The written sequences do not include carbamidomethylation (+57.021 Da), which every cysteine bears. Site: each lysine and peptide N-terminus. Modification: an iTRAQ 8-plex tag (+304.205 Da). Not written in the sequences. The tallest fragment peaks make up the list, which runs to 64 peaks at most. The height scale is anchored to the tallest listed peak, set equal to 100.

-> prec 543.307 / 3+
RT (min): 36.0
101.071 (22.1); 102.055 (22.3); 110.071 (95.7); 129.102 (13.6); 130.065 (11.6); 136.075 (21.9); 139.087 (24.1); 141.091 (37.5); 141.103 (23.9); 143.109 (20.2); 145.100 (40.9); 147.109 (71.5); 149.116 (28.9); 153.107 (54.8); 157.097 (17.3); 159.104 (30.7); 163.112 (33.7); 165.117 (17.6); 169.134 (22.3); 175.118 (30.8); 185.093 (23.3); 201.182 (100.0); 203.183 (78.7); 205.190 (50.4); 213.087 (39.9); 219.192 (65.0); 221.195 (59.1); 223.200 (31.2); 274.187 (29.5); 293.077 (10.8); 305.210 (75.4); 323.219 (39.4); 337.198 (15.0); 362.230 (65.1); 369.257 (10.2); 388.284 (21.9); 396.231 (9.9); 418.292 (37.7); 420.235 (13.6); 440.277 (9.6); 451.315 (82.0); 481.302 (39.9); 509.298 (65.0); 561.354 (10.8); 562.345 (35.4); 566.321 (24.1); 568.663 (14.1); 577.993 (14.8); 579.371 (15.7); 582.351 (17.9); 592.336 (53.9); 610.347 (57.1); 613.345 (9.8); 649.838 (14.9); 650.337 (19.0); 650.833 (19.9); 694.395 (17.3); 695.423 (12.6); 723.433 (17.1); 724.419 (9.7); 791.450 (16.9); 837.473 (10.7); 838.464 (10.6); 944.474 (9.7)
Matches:
1. GFTLNPDQK (90%)
Modifications: only the fixed ones
Monoisotopic mass: 1626.9191 Da
Share of listed intensity explained: 30%
Cleavages seen: 8 of 8
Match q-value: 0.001
Order not fixed by the main ion series: none
Ion assignments: y1 = 451.315 | y2 = 579.371 | y3 = 694.395 | y4 = 791.450 | y4++ = 396.231 | b1 = 362.230 | b2 = 509.298 | b3 = 610.347 | b4 = 723.433 | b5 = 837.473 | y2-NH3 = 562.345 | b3-H2O = 592.336 | a2 = 481.302 | a3 = 582.351 | immonium Q = 101.071 | intact tag = 305.210

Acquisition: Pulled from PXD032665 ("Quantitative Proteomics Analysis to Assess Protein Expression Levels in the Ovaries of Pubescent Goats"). The sample under study is from Capra hircus. The sample: strain: Anhui white goat; material: ovary; itraq mix: prepubertal and pubertal ovaries. Proteins were subjected to digestion with trypsin. Mass spectrometer used: Q Exactive HF.